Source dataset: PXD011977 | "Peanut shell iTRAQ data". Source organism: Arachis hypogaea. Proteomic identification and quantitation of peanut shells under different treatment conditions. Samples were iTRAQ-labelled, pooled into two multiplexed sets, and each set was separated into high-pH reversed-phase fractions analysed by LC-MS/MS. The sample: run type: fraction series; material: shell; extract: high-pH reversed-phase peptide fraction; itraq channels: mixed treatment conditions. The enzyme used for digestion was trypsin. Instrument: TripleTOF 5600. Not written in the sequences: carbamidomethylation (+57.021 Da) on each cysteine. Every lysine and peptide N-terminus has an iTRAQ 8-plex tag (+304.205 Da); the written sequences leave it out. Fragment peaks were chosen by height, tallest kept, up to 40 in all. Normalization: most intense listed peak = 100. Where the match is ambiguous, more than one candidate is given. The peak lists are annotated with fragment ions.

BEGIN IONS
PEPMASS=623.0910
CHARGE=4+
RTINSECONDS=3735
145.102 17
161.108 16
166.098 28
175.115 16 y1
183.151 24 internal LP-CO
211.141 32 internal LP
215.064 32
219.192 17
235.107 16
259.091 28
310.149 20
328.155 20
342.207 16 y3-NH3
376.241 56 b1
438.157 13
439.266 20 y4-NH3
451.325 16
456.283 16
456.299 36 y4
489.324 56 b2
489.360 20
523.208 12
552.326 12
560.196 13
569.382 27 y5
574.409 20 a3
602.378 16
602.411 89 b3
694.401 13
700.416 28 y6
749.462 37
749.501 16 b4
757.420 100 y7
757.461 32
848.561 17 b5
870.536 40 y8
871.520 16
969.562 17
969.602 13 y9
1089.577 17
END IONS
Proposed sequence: ALLFVDNSGADIVLGMLPLAR, probability 99%
PTMs: only the fixed ones | Formula: C106[13C]7H189N28[15N]O31S | Monoisotopic mass: 2488.4030 Da | Precursor mass error: -27.3 ppm | Share of listed intensity explained: 58% | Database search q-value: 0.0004 | Residues whose order the peaks leave open: D6-I12, P18-A20